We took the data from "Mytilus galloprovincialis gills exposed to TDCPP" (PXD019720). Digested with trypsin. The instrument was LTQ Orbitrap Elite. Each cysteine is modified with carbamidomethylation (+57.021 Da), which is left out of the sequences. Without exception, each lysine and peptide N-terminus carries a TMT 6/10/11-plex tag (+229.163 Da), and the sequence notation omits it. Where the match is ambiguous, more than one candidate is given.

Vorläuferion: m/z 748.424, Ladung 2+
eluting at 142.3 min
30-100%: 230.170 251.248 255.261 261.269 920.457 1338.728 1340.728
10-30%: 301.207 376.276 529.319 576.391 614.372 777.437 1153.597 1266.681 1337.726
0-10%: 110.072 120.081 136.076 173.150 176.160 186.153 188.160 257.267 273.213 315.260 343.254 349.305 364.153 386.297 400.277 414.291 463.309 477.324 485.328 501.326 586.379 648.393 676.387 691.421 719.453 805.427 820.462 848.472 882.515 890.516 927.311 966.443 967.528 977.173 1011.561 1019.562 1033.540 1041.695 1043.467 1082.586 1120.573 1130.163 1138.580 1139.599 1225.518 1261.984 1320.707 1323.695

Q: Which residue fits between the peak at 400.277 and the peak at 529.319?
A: Subtraction gives 129.042, which matches the residue mass of glutamate (E) (129.043).

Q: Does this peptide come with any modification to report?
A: None.

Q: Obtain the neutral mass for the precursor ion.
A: 1494.833 Da, which is the difference m/z − 1.00728 multiplied by 2.

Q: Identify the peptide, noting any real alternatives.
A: LGEFEDLSK (99%)

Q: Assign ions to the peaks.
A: 120.081 is immonium F, 230.170 is tag ion, 315.260 is a1, 343.254 is b1, 376.276 is y1, 400.277 is b2, 463.309 is y2, 501.326 is a3, 529.319 is b3, 576.391 is y3, 648.393 is a4, 676.387 is b4, 691.421 is y4, 777.437 is a5, 805.427 is b5, 820.462 is y5, 920.457 is b6, 967.528 is y6, 1033.540 is b7, 1120.573 is b8, 1153.597 is y8

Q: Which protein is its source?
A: Tubulin-folding cofactor B (MGAL_10B078236, A0A8B6E569), residues 95 to 103.